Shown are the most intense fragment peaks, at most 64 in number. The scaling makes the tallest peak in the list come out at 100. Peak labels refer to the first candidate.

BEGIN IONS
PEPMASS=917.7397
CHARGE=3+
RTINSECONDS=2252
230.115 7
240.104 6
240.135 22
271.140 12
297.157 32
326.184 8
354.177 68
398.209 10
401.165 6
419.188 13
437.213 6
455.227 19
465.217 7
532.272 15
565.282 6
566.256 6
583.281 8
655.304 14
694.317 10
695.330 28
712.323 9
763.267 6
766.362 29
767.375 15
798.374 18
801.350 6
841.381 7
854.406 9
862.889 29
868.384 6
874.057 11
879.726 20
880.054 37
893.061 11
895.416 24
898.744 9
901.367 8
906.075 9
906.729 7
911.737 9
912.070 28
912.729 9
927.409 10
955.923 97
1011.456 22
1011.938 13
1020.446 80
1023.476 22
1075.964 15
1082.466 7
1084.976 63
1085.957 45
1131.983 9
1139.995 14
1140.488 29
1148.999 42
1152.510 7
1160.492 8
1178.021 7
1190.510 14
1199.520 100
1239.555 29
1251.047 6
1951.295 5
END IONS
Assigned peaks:
int(TQ)	230.115
a2	326.184
b2	354.177
y3	419.188
b3-H2O	437.213
b3	455.227
y4	532.272
b4-H2O	565.282
b4-NH3	566.256
b4	583.281
b5-H2O	694.317
y5	695.330
b5	712.323
y6	766.362
y13++	798.374
b6	841.381
y14++	862.889
y7	895.416
precursor-H2O+++	911.737
precursor-NH3+++	912.070
y15++	927.409
y16++	955.923
y17-H2O++	1011.456
y17-NH3++	1011.938
y17++	1020.446
y8	1023.476
y18-H2O++	1075.964
y18++	1084.976
y19-H2O++	1139.995
y19-NH3++	1140.488
y19++	1148.999
y9	1152.510
y20-H2O++	1190.510
y20++	1199.520
y10	1239.555
Best candidate: [Gln->pyro-Glu]-QK[GG]TQEEGEERAESEQEAYLRED
Confidence: 99%
Mods: cyclisation to pyroglutamate on the N-terminus and a diglycine remnant of ubiquitin on K2
Molecular formula: C111H171N33O49
Monoisotopic mass: 2750.1903 Da
Mass error: +2.5 ppm
Share of listed intensity explained: 71%
Bond coverage: 16 of 21
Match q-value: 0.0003
Protein match: Diablo IAP-binding mitochondrial protein (DIABLO, Q9NR28)

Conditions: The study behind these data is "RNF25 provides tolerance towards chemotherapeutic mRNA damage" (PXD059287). The analysed material came from Homo sapiens. Recorded for this sample: strain: HAP1; material: cells; dose: 5 µM; time: 4 hours; extract: diGly (ubiquitin remnant) peptide enrichment. Digestion of the proteins employed trypsin. Peptides were fragmented with HCD and the spectra were recorded on Q Exactive Plus.